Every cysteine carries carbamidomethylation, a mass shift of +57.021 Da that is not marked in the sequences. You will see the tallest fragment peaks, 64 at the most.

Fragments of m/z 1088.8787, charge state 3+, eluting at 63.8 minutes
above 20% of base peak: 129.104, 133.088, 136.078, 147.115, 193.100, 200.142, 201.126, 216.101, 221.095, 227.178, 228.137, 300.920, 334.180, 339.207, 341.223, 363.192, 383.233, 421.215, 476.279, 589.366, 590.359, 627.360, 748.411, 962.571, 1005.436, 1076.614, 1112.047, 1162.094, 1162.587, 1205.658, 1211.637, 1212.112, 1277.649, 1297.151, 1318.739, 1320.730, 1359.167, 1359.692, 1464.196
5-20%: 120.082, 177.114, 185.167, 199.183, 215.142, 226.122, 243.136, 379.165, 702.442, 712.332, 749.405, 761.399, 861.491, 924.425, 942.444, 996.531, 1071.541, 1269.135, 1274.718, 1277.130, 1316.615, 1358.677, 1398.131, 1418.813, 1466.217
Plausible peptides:
1. GYLSQYMVTDN[Deamidated]DKMEAVLENPYILITDK | 90%
Elemental formula: C145H226N32O49S2
Theoretical neutral mass: 3263.5618 Da
Precursor mass error: +16.1 ppm
Observed mass: 3263.614 Da
Order not shown by the fragments: G1-Y2, T9-N11, D12-V17, P21-Y22, T26-D27
Peak annotations: 962.571 [y8], 221.095 [b2], 363.192 [y3], 193.100 [a2], 1076.614 [y9], 1205.658 [y10], 334.180 [b3], 1318.739 [y11], 589.366 [y5], 136.078 [Y immonium], 1162.587 [y20^2+ isotope], 476.279 [y4], 1359.167 [y23^2+ isotope], 129.104 [y1-H2O], 1211.637 [y21^2+], 1162.094 [y20^2+], 147.115 [y1], 216.101 [int. SQ], 201.126 [int. LS], 227.178 [int. IL], 421.215 [b4], 1277.130 [y22^2+], 1466.217 [y25^2+], 712.332 [b6], 215.142 [int. IT], 924.425 [b8-H2O], 379.165 [int. SQY], 702.442 [y6], 199.183 [int. IL-CO], 243.136 [int. LE], 1358.677 [y23^2+], 996.531 [y17^2+], 942.444 [b8]

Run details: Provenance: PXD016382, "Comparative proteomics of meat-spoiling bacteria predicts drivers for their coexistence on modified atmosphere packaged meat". Experimental condition: material: bacterial cells; medium: meat simulation medium; time: exponential growth phase. Enzyme used for proteolysis: trypsin. Data were collected with HCD fragmentation on Q Exactive HF-X.